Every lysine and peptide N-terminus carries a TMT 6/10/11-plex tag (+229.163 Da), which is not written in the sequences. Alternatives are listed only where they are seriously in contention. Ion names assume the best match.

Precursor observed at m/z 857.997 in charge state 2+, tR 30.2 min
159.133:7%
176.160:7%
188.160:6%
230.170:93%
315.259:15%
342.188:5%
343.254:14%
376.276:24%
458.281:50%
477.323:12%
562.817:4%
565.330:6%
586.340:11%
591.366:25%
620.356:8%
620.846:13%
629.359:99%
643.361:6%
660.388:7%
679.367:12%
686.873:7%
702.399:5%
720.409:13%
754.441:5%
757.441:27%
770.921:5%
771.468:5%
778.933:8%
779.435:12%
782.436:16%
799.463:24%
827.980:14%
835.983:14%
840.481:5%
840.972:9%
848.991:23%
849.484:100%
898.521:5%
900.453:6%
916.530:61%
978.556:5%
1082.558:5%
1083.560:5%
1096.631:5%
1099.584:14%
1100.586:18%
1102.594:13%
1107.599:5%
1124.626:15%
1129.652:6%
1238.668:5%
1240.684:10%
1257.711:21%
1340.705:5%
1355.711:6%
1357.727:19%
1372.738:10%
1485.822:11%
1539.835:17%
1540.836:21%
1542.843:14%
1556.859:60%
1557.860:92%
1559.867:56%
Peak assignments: y1+ 376.276, y2+ 477.323, y3+ 591.366, y4+ 720.409, y6+ 916.530, y8+ 1129.652, y8++ 565.330, y9+ 1257.711, y9++ 629.359, y10+ 1372.738, y10++ 686.873, b1+ 343.254, b2+ 458.281, b3+ 586.340, b4+ 643.361, b5+ 799.463, b8+ 1124.626, b8++ 562.817, b9+ 1238.668, y4-H2O+ 702.399, y6-H2O+ 898.521, y9-NH3+ 1240.684, y9-H2O++ 620.356, y9-NH3++ 620.846, y10-NH3+ 1355.711, b5-NH3+ 782.436, b7-NH3+ 978.556, b8-NH3+ 1107.599, a1+ 315.259, a5+ 771.468, a8+ 1096.631, precursor-H2O++ 848.991, precursor-NH3++ 849.484, internal QGR 342.188, whole tag 230.170
ID: IDQGRPVENTK, probability 99%
Molecular formula: C68[13C]8H129N19[15N]2O23 | Protein: FI01544p (Rab1, O18332) | Position in protein: 191-201 | Measured neutral mass: 1713.979 Da

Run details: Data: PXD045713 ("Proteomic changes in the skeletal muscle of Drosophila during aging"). Sample species: Drosophila melanogaster. Recorded for this sample: run type: fraction series; strain: w1118; material: thorax (skeletal muscle), male; mixed conditions: age 1 week and 8 weeks; fraction: 13. Proteins were proteolysed with trypsin. Mass spectrometer Orbitrap Fusion, fragmentation HCD.